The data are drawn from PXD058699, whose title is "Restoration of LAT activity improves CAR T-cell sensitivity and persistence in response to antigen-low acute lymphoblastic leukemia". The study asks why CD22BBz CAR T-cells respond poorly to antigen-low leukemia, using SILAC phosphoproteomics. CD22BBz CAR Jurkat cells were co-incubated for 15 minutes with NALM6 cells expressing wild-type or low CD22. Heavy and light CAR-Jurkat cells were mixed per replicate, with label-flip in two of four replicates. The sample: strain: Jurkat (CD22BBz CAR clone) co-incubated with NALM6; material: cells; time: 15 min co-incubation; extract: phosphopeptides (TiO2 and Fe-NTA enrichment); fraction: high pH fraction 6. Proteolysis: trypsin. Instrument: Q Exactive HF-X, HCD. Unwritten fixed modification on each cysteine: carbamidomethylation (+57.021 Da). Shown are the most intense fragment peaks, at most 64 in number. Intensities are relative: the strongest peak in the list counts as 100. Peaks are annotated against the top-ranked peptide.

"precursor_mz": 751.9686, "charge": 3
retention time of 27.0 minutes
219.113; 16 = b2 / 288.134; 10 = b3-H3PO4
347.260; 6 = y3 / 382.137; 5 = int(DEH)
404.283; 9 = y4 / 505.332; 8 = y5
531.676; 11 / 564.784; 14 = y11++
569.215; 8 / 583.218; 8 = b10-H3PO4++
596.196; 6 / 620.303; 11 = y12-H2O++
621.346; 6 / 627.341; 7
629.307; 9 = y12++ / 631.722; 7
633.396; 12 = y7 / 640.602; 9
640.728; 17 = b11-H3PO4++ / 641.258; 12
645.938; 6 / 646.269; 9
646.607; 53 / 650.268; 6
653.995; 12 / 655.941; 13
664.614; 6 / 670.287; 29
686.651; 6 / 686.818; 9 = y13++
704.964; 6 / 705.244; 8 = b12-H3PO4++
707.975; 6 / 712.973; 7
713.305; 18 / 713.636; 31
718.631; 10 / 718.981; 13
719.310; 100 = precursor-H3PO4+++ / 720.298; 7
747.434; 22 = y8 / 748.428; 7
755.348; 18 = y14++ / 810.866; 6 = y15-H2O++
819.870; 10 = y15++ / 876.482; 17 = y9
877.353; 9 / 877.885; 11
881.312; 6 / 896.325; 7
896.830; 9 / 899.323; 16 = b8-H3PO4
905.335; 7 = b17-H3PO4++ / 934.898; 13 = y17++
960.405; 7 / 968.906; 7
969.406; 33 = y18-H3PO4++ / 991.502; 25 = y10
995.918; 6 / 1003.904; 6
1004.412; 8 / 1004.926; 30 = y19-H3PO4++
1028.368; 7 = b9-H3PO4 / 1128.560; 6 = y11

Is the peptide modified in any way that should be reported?
Yes. Modification entry: phosphorylation on S3 and a SILAC label on K20.

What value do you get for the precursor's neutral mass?
The neutral mass is 2252.884 Da, from (m/z − 1.00728) × 3.

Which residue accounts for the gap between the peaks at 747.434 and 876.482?
The separation is 129.048, consistent with glutamate (E) at residue mass 129.043.

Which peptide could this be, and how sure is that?
FAS[Phospho]DDEHDEHDENGATGPVK[Label:2H(4)], probability 99%